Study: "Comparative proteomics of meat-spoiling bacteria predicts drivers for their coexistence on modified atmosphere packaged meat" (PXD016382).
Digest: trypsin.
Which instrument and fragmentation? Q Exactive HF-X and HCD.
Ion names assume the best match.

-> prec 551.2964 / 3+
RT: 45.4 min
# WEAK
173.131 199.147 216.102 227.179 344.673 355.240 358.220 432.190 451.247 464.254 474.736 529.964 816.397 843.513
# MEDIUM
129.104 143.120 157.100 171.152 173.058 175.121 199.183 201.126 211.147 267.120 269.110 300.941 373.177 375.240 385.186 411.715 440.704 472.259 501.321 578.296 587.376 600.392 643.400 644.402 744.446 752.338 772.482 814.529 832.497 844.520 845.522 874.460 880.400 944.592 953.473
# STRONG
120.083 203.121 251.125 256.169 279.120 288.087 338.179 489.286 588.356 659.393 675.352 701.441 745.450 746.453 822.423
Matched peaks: [(175.121, "y1+ +R"), (375.240, "y3+ +SI"), (489.286, "y4+ +N"), (588.356, "y5+ +V"), (659.393, "y6+ +A"), (772.482, "y7+ +L"), (752.338, "b6+"), (880.400, "b7+ +Q"), (440.704, "b7++"), (472.259, "y4-NH3+"), (816.397, "b7-CH4SO+"), (432.190, "b7-NH3++"), (267.120, "a2+"), (529.964, "p-CH4SO+++"), (120.083, "F immonium")]
Peptide call: M[Oxidation]FDKVDQLAVNSIR - 99%
Modifications: oxidation on M1 | Chemical formula: C71H118N20O23S | Mass error: +16.6 ppm | Intensity explained: 25% | Bond coverage: 7 of 13 | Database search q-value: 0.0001 | Protein's organism: Brochothrix thermosphacta | Observed mass: 1650.867 Da
Probable co-eluting peptide: GVVVTGGGALLR/2 at m/z 549.84, with b2+ 157.100, b3+ 256.169, b4+ 355.240, y7+ 643.400, y8+ 744.446, y9+ 843.513